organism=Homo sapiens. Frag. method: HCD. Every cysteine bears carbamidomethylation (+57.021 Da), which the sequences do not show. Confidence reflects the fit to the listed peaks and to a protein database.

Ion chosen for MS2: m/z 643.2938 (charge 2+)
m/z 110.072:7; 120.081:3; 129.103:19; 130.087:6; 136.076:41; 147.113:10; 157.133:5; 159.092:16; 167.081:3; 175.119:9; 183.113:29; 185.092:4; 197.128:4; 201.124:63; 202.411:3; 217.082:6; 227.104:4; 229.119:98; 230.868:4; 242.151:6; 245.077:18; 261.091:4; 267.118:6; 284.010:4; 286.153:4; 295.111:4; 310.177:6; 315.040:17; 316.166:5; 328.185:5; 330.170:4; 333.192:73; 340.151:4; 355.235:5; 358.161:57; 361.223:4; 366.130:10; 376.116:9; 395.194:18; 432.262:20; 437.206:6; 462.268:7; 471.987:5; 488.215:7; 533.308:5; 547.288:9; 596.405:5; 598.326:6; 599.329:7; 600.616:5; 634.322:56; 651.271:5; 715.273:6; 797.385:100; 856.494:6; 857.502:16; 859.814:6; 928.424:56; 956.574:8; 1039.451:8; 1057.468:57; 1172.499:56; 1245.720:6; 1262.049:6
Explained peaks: 147.113 y1 | 333.192 y2 | 432.262 y3 | 547.288 y4 | 634.322 y5 | 797.385 y6 | 928.424 y7 | 1057.468 y8 | 1172.499 y9 | 229.119 b2 | 358.161 b3 | 129.103 y1-18 | 130.087 y1-17 | 316.166 y2-17 | 1039.451 y8-18 | 340.151 b3-18 | 201.124 a2 | 330.170 a3 | 217.082 internal-DE-28 | 245.077 internal-DE | 261.091 internal-EM | 267.118 internal-MY-28 | 286.153 internal-VW | 295.111 internal-MY | 366.130 internal-YSD | 376.116 internal-DEM | 488.215 internal-SDVW | 136.076 Y immonium | 159.092 W immonium
Peptide call: LDEMYSDVWK
Reliability: 0.99
Mods: none
Theoretical neutral mass: 1284.5696 Da
Precursor mass error: +2.6 ppm
Explained intensity: 77%
Cleavages seen: 9 of 9
Protein match: RUN and FYVE domain-containing protein 1 (RUFY1, Q96T51)
Protein's organism: Homo sapiens
Order taken from the database: none